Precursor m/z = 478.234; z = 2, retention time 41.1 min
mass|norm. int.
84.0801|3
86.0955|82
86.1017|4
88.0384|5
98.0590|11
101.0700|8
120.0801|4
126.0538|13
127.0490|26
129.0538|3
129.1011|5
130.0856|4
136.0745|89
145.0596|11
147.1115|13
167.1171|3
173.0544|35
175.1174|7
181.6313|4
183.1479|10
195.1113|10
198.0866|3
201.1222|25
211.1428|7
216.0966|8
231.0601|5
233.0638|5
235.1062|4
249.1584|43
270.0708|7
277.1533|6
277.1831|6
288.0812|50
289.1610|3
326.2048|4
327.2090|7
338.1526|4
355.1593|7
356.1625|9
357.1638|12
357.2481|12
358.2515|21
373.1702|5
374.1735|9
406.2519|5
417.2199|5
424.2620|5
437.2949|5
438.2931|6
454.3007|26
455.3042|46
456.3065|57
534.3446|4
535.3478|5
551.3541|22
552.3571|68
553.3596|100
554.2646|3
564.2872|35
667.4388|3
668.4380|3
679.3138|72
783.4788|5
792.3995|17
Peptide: YLDFQNR (prob. 0.99)
Modified residues: none
Elemental formula: C43H62N12O13
Calculated monoisotopic mass: 954.4559 Da
Share of listed intensity explained: 35%
Cleavages seen: 6 of 6
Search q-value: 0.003
From protein: Superoxide dismutase [Fe] 1, chloroplastic (FSD1, P21276)
Position in protein: 176-182
Precursor neutral mass: 954.453 Da
Cleavage: one end was not made by the enzyme
Order not fixed by the main ion series: none
Peak annotations: 86.0955 (immonium L/I), 88.0384 (immonium D), 101.0700 (immonium Q), 120.0801 (immonium F), 136.0745 (immonium Y), 175.1174 (y1), 249.1584 (a2), 277.1533 (b2), 289.1610 (y2), 374.1735 (b3-H2O), 417.2199 (y3), 564.2872 (y4), 679.3138 (y5), 792.3995 (y6)

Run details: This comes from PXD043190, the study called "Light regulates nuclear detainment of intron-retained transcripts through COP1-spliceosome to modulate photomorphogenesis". The sample originates from Arabidopsis thaliana. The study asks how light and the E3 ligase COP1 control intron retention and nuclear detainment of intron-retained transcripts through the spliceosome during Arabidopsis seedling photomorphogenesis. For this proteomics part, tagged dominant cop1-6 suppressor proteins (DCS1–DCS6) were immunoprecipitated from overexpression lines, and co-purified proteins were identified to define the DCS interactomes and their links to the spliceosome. Cleaved with trypsin. The peptide ions were fragmented by HCD; the mass spectrometer was Orbitrap Fusion.